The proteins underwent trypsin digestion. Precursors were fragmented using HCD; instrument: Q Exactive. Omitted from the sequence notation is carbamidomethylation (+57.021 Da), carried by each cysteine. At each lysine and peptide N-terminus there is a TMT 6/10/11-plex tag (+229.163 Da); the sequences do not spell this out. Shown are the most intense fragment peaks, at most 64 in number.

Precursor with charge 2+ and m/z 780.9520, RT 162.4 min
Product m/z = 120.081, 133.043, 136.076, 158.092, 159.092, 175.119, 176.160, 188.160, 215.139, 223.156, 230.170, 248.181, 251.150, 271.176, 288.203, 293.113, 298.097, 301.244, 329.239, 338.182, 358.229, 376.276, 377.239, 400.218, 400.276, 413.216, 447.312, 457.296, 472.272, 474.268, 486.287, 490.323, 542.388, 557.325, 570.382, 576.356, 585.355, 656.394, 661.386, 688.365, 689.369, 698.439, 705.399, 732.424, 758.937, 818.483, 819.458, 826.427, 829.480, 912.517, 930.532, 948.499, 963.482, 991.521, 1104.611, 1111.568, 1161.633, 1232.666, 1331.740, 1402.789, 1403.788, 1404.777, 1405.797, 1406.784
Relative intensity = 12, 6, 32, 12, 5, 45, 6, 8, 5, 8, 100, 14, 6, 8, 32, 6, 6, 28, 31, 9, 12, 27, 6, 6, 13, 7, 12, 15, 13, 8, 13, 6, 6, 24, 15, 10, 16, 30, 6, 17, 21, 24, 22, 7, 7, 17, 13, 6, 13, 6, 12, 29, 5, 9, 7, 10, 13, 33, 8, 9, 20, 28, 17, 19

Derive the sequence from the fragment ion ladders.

Given a precursor m/z of 780.9520 and a charge of 2+, the neutral mass equals 1559.889 Da.

y ions: C-terminus first, starting mass water plus a proton (19.018):
y1 175.119: +156.101 = R
y2 288.203: +113.084 = L/I
y(n) 732.424: +444.221 = a gap (residues unknown)
y(n) 991.521: +259.097 = possibly C(+57.02) + V, or M + Q
y(n) 1104.611: +113.090 = L/I
y(n) 1161.633: +57.022 = G
y(n) 1232.666: +71.033 = A
Last y ion to whole peptide (MH+): 328.23 = V with the terminal +229.16

Beginning at a proton (1.007), read the b ions from the N-terminus:
b1 329.239: +328.232 = V with the terminal +229.16
b2 400.276: +71.037 = A
b3 457.296: +57.020 = G
b4 570.382: +113.086 = L/I
b5 698.439: +128.057 = Q
b6 829.480: +131.041 = M
b7 930.532: +101.052 = T

The complement of y 288.203 lies 343.17 from b 930.532: a gap (residues unknown)

So far the sequence reads VAGLQMT[343.17 Da]LR, with masses in place of the unread parts. Any L could be I.

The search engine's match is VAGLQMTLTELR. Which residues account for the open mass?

343.17 = LTE (calculated 343.174)
The whole peptide comes to 1559.891 Da, against 1559.889 measured.

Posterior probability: 99%
Identified fragments: 158.09 is y1-NH3, 175.12 is y1, 230.17 is tag ion, 271.18 is y2-NH3, 288.20 is y2, 301.24 is a1, 329.24 is b1, 400.22 is y3-NH3, 400.28 is b2, 457.30 is b3, 542.39 is a4, 570.38 is b4, 698.44 is b5, 732.42 is y6, 829.48 is b6, 912.52 is b7-H2O, 930.53 is b7, 991.52 is y8, 1104.61 is y9, 1161.63 is y10, 1232.67 is y11
Probable second peptide in the scan: QNIAYEYLCHLEEAK/3 at m/z 780.41, with 376.28 is y1, 447.31 is y2, 472.27 is b2, 576.36 is y3, 585.36 is b3, 656.39 is b4, 705.40 is y4, 818.48 is y5, 819.46 is b5, 948.50 is b6, 1111.57 is b7